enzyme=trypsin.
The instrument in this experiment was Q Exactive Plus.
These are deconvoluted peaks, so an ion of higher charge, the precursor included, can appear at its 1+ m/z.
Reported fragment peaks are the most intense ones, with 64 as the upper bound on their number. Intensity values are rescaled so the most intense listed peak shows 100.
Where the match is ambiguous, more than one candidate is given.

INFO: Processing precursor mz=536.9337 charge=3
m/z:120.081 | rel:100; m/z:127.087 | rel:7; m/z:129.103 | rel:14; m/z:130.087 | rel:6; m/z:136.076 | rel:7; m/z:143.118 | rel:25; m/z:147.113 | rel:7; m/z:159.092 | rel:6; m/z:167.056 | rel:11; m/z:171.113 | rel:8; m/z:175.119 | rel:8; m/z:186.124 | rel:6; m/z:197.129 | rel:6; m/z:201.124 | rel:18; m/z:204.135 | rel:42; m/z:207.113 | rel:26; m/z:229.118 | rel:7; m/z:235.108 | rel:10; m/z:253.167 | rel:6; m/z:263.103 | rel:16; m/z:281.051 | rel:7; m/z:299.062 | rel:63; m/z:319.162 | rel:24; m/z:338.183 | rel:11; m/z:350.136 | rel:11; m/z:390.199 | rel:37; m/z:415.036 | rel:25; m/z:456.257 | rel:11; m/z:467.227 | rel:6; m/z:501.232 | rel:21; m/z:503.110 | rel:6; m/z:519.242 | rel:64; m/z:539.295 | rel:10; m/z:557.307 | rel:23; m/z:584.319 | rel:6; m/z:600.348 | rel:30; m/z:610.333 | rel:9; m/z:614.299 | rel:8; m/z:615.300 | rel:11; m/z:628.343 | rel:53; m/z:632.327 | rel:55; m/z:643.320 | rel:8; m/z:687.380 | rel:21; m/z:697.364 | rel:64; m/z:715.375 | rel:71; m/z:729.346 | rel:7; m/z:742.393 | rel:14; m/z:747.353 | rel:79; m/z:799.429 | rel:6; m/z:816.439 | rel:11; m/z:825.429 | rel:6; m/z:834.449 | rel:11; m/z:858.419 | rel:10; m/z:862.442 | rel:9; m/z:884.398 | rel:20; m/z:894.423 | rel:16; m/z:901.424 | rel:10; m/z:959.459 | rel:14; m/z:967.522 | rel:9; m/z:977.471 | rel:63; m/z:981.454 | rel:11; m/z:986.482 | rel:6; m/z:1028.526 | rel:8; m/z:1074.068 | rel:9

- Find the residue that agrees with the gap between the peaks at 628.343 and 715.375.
  Spacing 87.032 -> serine (S), residue mass 87.032.

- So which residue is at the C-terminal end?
  K = lysine.

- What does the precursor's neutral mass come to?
  1607.779 Da, i.e. (m/z − 1.00728) × 3.

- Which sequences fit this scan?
  LRGETASFDIEADGK
Match confidence: confident
Other contenders: -

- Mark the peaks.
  {"imm F": 120.08, "y7+": 747.35, "b7+": 715.38, "y5+": 519.24, "b7-H2O+": 697.36, "b9+": 977.47, "y6+": 632.33, "b6+": 628.34, "y2+": 204.14, "y4+": 390.20, "a6+": 600.35, "internal SF-CO": 207.11, "y3+": 319.16, "b5+": 557.31, "y5-H2O+": 501.23, "a7+": 687.38, "internal DI-CO": 201.12, "internal FD": 263.10, "y8+": 894.42, "y1-H2O+": 129.10, "b9-H2O+": 959.46, "y9+": 981.45, "a8+": 834.45, "internal SFD": 350.14, "b4+": 456.26, "y6-NH3+": 615.30, "internal SF": 235.11, "b5-H2O+": 539.30, "b6-H2O+": 610.33, "b8+": 862.44, "y1+": 147.11, "b2-NH3++": 127.09, "y7-H2O+": 729.35, "internal DI": 229.12, "y2-H2O+": 186.12, "b2-NH3+": 253.17, "y1-NH3+": 130.09}

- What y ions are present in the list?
  y1, y2, y3, y4, y5, y6, y7, y8 and y9.

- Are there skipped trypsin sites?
  The peptide has 1, after R2.